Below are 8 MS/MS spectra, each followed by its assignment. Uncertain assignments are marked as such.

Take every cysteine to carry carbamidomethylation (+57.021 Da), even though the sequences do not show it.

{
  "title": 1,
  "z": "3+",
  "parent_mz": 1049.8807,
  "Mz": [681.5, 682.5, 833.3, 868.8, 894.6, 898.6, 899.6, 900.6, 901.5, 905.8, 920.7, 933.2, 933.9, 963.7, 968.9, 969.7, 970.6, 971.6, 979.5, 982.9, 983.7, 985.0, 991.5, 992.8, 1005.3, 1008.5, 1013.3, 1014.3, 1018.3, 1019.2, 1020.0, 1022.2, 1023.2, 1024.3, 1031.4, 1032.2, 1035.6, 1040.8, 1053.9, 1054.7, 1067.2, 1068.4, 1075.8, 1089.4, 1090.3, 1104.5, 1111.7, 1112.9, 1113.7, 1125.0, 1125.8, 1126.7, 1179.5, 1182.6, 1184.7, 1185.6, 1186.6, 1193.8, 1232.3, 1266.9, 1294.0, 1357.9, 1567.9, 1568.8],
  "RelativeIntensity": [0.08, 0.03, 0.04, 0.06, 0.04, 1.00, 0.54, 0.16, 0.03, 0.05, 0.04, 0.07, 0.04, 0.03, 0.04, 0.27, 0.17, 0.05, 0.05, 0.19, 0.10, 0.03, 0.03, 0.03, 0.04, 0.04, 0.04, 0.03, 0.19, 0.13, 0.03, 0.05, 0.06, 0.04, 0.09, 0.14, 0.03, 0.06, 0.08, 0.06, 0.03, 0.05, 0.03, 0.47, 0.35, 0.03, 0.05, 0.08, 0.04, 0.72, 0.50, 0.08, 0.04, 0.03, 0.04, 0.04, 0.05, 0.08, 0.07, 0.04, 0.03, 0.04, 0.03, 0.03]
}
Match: IVVQLQPAAAEAAAAEMAEVAAAAPPAAAGAESK at M+2
Estimated probability: 85%
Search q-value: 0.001
Source protein: TRUD domain-containing protein (CHLRE_01g007651v5, A0A2K3E560)
Residues whose order the peaks leave open: I1-Q6, A10-A18, P25-K34
Identified fragments:
b6 681.5
b6 M+1 682.5
b18++ 868.8
y10 898.6
y10 M+1 899.6
b9 920.7
b19++ 933.2
y11 969.7
y11 M+1 970.6
b20++ 982.9
b21++ 1018.3
y12 1040.8
b22++ 1053.9
b23++ 1089.4
y13 1111.7
b24++ 1125.0
y14 1182.6
y27++ 1184.7

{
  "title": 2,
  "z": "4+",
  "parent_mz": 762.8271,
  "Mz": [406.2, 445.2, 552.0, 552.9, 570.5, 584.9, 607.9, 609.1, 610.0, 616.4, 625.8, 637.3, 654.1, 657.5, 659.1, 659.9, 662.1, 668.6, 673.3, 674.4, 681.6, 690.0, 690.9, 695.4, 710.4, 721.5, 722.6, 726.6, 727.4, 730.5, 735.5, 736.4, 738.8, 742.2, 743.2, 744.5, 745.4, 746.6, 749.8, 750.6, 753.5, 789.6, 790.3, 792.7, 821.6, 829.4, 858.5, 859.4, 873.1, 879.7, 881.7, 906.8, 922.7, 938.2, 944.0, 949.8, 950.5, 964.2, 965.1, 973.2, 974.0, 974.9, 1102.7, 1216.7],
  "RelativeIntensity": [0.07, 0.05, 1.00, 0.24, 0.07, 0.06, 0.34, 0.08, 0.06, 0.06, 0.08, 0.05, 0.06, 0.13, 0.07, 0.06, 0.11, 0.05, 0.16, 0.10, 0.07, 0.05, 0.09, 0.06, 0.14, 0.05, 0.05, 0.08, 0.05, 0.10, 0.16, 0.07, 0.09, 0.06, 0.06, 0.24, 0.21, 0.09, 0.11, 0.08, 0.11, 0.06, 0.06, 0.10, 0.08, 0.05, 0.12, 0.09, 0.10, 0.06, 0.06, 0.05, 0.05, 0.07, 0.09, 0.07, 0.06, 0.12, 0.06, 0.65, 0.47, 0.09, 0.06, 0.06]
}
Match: TVCDAAGCVKDEYGDSTDPM[Oxidation]GGAGPISGDK at M+2
Estimated probability: 90%
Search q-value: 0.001
Source protein: Peptidase M11 gametolysin domain-containing protein (CHLRE_03g144564v5, A8J363)
Residues whose order the peaks leave open: T1-Y13, G14-D15, S16-D18, P19-M20, P25-I26, S27-K30
Identified fragments:
y4 406.2
y12++ 552.0
y6 616.4
y7 673.3
b13++ 735.5
y8 744.5
y17++ 789.6
b15++ 821.6
y10 858.5
y10 M+1 859.4
b18-H2O++ 964.2
b18++ 973.2
y12 1102.7

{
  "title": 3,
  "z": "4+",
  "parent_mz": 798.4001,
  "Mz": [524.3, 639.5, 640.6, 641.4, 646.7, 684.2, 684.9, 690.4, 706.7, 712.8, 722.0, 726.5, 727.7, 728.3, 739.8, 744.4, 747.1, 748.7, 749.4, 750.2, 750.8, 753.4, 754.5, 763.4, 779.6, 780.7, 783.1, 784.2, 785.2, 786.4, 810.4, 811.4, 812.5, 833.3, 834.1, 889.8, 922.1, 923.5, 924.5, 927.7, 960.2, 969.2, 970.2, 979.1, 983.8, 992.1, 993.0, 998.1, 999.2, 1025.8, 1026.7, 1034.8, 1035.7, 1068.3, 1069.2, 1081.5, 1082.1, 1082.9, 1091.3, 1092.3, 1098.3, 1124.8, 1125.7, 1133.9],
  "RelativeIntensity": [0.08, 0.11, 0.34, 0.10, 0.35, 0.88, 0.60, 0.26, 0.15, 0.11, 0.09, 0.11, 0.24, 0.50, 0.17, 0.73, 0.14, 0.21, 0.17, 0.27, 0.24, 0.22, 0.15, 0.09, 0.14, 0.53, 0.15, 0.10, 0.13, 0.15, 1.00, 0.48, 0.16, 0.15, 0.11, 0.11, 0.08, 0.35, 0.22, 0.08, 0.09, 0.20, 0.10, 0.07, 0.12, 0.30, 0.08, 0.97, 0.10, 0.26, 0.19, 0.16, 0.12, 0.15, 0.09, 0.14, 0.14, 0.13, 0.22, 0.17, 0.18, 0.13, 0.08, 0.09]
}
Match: VVPLFETLDDLHNAPGTMTTLLGNDWYR at M+2
Estimated probability: 90%
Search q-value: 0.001
Residues whose order the peaks leave open: V1-L4, F5-T7, L8-A14, P15-L21, W26-R28
Identified fragments:
y3 524.3
y4 639.5
y5 753.4
b14++ 783.1
b7 786.4
y6 810.4
y6 M+1 811.4
y24-NH3+++ 922.1
y7 923.5
y7 M+1 924.5
y24+++ 927.7
b21++ 1133.9

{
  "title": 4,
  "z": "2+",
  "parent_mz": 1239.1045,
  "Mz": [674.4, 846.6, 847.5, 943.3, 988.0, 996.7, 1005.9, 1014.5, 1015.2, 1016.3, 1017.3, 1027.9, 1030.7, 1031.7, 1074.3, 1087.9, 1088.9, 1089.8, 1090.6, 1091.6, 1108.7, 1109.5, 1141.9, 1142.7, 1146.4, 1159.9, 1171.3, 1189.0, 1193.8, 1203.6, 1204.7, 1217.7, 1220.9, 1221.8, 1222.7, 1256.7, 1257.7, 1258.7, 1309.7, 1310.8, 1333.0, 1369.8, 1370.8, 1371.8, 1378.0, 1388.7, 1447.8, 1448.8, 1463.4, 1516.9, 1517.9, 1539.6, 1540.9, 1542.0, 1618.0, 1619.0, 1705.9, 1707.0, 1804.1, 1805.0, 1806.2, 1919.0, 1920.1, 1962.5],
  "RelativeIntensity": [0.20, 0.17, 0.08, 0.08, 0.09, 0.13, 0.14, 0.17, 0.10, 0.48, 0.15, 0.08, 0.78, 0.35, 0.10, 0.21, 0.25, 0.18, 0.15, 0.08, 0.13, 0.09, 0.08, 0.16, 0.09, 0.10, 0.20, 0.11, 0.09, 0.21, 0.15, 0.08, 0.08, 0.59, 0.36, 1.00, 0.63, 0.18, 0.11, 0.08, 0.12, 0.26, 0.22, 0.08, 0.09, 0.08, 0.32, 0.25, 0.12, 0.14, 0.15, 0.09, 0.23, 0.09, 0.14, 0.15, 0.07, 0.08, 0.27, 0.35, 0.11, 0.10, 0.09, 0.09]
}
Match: HGGGLHDWTFLPEPSPGQEFIR
Estimated probability: 90%
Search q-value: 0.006
Source protein: Uncharacterized protein (CHLRE_07g346850v5, A0A2K3DKZ1)
Specificity: one end was not made by the enzyme
Residues whose order the peaks leave open: H1-H6, P12-E13, P14-S15, P16-R22
Identified fragments:
b7 674.4
y7 846.6
y7 M+1 847.5
y9 1030.7
y9 M+1 1031.7
b10-H2O 1090.6
b10-H2O M+1 1091.6
b10 1108.7
b10 M+1 1109.5
b11-H2O 1203.6
b11-H2O M+1 1204.7
b11 1221.8
b11 M+1 1222.7
y11 1256.7
y11 M+1 1257.7
y12 1369.8
y12 M+1 1370.8
b13 1447.8
b13 M+1 1448.8
y13 1516.9
y13 M+1 1517.9
y14 1618.0
y14 M+1 1619.0
y15 1804.1
y15 M+1 1805.0
y16 1919.0
y16 M+1 1920.1

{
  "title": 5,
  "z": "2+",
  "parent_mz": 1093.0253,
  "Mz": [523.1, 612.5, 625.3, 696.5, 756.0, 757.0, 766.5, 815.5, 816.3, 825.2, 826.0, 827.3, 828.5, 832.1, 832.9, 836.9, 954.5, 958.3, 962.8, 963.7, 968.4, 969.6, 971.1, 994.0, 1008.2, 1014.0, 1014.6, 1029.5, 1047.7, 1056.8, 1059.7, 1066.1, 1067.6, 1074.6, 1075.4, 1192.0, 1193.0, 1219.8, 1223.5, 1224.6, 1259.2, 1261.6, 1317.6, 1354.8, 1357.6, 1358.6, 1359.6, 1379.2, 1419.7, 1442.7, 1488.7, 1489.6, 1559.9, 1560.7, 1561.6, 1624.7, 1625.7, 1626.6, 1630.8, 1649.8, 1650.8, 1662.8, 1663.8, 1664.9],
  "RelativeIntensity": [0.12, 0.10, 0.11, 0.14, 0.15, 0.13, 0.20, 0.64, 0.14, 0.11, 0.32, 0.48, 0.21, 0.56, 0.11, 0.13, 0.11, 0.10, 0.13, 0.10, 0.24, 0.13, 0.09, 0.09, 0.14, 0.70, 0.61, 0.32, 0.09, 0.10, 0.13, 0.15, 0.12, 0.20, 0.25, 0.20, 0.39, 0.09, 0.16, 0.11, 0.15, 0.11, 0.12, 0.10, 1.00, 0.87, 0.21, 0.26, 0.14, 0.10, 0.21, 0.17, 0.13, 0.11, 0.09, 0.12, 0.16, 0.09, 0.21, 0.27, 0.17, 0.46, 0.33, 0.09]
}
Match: AAGALAVAAMPEDSGMEPSVGPR at M+1
Estimated probability: 40%
Identified fragments:
y6 612.5
b8 625.3
b9 696.5
b10 827.3
y13 1357.6
y13 M+1 1358.6
y14 1488.7
y14 M+1 1489.6
y15 1559.9
y16 1630.8

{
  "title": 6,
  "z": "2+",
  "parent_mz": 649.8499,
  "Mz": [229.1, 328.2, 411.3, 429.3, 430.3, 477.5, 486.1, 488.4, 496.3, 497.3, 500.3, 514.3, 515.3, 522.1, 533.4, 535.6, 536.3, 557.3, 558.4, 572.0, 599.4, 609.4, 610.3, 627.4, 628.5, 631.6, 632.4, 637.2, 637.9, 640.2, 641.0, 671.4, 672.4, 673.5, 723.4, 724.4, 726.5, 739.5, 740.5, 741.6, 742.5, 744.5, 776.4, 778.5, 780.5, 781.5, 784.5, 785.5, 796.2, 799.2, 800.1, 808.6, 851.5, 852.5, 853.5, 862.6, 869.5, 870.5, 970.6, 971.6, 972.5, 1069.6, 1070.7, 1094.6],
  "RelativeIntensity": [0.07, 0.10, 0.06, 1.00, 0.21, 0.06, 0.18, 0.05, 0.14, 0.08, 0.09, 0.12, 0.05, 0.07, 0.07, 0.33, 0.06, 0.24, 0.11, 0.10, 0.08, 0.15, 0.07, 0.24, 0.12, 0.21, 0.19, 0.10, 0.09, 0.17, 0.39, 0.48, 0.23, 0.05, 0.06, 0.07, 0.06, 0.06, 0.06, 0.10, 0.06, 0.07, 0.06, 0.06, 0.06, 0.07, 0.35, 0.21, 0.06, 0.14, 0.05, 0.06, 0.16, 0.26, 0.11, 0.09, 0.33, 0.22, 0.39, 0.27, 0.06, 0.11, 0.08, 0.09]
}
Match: EVVWLNGAPGAGK at M+1
Estimated probability: 99%
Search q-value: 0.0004
Source protein: adenylate kinase (CHLRE_07g325723v5, A8JH21)
Residues whose order the peaks leave open: E1-V2, P9-A11, G12-K13
Identified fragments:
b2 229.1
b3 328.2
y5-H2O 411.3
y5 429.3
y5 M+1 430.3
y10++ 486.1
b4-H2O 496.3
y6 500.3
b4 514.3
b4 M+1 515.3
y11++ 535.6
y7 557.3
y7 M+1 558.4
a5 599.4
b5-H2O 609.4
b5 627.4
b5 M+1 628.5
prec-H2O++ 640.2
y8 671.4
y8 M+1 672.4
b6-H2O 723.4
b6-NH3 724.4
b7-H2O 780.5
b7-NH3 781.5
y9 784.5
y9 M+1 785.5
b8-H2O 851.5
b8-NH3 852.5
b8-NH3 M+1 853.5
b8 869.5
b8 M+1 870.5
y10 970.6
y10 M+1 971.6
y11 1069.6
y11 M+1 1070.7
b11 1094.6

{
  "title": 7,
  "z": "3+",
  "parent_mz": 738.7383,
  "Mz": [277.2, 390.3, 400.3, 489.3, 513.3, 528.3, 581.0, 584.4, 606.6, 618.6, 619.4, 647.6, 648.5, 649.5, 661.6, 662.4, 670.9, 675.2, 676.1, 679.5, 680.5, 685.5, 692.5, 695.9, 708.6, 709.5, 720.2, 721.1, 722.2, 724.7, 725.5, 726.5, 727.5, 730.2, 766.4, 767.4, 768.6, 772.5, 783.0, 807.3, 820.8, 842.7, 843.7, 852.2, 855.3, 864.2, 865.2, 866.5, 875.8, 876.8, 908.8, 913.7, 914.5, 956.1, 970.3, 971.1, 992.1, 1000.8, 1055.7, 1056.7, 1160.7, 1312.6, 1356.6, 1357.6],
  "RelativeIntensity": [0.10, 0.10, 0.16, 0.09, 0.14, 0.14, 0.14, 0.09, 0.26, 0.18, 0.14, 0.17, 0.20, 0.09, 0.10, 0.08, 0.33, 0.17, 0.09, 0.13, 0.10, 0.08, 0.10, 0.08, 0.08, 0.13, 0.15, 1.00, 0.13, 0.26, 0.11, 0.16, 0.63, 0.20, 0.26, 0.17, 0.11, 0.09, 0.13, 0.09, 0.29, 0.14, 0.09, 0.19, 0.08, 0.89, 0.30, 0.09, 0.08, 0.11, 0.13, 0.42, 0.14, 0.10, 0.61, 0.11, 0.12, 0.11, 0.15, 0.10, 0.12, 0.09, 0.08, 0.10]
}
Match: VLAGQPLPPSFGALVFTDVER at M+1
Estimated probability: 90%
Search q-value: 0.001
Source protein: FIST domain-containing protein (CHLRE_08g383450v5, A0A2K3DI79)
Residues whose order the peaks leave open: V1-L7, S10-L14, F16-R21
Identified fragments:
b13++ or y11-H2O++ 618.6
y12++ 670.9
b14++ 675.2
b7 679.5
b15++ 724.7
y6 766.4
y16-H2O++ 864.2

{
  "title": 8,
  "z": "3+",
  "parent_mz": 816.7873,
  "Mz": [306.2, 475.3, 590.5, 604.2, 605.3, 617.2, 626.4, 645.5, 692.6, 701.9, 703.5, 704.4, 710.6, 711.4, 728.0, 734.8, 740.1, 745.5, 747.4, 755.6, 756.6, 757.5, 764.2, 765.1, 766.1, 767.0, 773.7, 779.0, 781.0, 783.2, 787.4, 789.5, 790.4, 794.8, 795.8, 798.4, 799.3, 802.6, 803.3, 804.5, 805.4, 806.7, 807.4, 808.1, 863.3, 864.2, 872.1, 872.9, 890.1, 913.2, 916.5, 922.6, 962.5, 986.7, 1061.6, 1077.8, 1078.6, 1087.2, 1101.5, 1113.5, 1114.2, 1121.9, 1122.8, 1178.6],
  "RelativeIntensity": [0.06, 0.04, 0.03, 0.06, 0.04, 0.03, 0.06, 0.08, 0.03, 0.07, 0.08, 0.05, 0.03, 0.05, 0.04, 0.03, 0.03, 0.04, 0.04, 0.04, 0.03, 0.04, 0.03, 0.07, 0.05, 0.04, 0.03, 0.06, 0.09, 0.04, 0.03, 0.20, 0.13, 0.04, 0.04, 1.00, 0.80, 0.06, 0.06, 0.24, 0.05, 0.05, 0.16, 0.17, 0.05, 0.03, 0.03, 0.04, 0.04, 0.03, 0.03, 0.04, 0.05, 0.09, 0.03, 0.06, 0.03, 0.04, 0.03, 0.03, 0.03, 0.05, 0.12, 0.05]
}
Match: RLALATALQSATADM[Oxidation]IVVESLAGK at M+3
Estimated probability: 75%
Identified fragments:
y5 475.3
y6 604.2
b6 626.4
b14++ 692.6
y7 703.5
y8 802.6
b17++ 872.1

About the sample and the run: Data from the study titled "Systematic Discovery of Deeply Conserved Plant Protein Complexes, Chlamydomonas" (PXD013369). This one is from Chlamydomonas reinhardtii. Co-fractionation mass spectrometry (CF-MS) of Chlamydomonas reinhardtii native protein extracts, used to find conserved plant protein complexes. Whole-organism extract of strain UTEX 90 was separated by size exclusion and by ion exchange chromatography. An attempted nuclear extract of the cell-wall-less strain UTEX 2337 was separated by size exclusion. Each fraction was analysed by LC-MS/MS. The digest was prepared with trypsin. Expect fragment mass errors of up to 0.5 m/z.